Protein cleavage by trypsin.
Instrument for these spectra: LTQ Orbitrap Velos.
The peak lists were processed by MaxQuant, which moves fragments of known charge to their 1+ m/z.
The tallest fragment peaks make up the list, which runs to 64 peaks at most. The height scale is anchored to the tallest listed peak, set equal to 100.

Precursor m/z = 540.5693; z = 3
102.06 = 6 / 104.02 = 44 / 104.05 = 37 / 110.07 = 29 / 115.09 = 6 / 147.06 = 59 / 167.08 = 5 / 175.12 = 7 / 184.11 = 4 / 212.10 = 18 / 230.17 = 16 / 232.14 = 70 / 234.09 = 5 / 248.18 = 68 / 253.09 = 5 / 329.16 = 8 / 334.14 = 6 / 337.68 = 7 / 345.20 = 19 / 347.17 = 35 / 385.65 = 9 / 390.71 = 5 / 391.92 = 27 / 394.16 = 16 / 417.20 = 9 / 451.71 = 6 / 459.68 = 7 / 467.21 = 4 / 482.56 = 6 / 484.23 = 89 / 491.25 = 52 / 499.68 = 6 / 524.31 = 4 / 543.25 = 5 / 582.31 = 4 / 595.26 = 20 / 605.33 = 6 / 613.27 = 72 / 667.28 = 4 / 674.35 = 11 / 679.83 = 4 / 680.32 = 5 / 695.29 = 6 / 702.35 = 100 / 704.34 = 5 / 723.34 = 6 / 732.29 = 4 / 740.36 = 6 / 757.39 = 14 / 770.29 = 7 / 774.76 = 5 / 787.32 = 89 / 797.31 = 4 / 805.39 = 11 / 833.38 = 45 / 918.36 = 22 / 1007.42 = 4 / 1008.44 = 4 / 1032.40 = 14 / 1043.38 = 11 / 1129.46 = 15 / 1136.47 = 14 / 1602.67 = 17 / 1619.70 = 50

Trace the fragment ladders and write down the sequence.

The precursor is at m/z 540.5693, its charge is 3+, and its neutral mass is 1618.686 Da.

Reading the y ions from the C-terminus, with water plus a proton (19.018) as the start:
y1 175.12: +156.10 = R
y2 232.14: +57.02 = G
y3 347.17: +115.03 = D
y4 484.23: +137.06 = H
y5 613.27: +129.04 = E
y6 787.32: +174.05 = C(+71.04)
y7 918.36: +131.04 = M
y8 1032.40: +114.04 = N
y9 1129.46: +97.06 = P
What remains between the final y ion and the whole peptide (MH+)? 490.23 = a gap consistent with C(+71.04) + S, or M(+15.99) + N, after taking off the terminal +229.16

Reading from the N-terminal end, the b series starts at a proton (1.007):
b2 491.25: +490.24 = a gap consistent with C(+71.04) + S, or M(+15.99) + N, after taking off the terminal +229.16
b4 702.35: +211.10 = a gap consistent with N + P
b5 833.38: +131.03 = M
b6 1007.42: +174.04 = C(+71.04)
b7 1136.47: +129.05 = E

Together the steps give (490.24 Da)PNMC[+71.0371]EHDGR, with each open stretch written as its mass.

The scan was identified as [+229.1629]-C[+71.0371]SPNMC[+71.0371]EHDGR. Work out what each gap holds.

490.24 = [+229.1629]-C[+71.0371]S (calculated 490.241)
The whole peptide comes to 1618.685 Da, against 1618.686 measured.

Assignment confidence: 0.99
Interpreted peaks:
immonium E: 102.06
immonium M: 104.05
immonium H: 110.07
y1: 175.12
int(PN-28): 184.11
int(PN): 212.10
cleaved tag: 230.17
y2: 232.14
int(HD): 253.09
y3: 347.17
y6-17^2: 385.65
y6^2: 394.16
y7^2: 459.68
y4: 484.23
b2: 491.25
y5-18: 595.26
y5: 613.27
a4: 674.35
b4: 702.35
y6-17: 770.29
y6: 787.32
a5: 805.39
b5: 833.38
y7: 918.36
b6: 1007.42
y8: 1032.40
y9: 1129.46
b7: 1136.47
p: 1619.70